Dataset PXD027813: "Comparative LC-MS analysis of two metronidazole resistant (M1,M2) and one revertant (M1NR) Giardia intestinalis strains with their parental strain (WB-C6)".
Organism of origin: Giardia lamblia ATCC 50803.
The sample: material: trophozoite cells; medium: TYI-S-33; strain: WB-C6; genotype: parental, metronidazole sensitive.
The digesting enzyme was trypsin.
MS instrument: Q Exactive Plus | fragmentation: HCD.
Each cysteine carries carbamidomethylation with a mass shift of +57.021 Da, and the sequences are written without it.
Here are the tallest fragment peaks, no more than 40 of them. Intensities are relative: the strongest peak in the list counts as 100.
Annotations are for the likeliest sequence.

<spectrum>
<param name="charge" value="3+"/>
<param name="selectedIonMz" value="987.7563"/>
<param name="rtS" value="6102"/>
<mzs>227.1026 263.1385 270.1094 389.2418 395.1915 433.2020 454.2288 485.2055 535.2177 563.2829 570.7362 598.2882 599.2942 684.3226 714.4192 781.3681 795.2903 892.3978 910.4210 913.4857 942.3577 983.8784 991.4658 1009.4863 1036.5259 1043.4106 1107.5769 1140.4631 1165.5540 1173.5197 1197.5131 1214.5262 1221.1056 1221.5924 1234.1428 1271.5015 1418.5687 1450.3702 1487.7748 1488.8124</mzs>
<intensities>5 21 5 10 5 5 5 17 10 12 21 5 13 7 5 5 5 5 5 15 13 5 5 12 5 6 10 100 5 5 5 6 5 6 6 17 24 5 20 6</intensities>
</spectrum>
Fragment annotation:
| m/z | ion |
|---|---|
| 433.20 | y3 |
| 795.29 | y6 |
| 942.36 | y7 |
| 1043.41 | y8 |
| 1140.46 | y9 |
| 570.74 | y9 2+ |
| 1271.50 | y10 |
| 1418.57 | y11 |
| 535.22 | b5 |
| 1214.53 | b12 |
| 1197.51 | b12-NH3 |
| 227.10 | int PE |
| 395.19 | int APEP |
| 454.23 | int PAGEV |
Top hit: FDNSAPEPAGEVTEVFMPTFCSDEER, probable, 90%
Mods: only the fixed ones
Theoretical neutral mass: 2960.2481 Da
Share of listed intensity explained: 51%
Bond coverage: 9 of 25
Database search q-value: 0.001
From protein: peptidylprolyl isomerase (GL50803_003643, A8BAF3)
Species: Giardia intestinalis
Observed mass: 2960.247 Da
Order taken from the database: F1-A5, P6-V12, T13-V15, C21-D23, E24-R26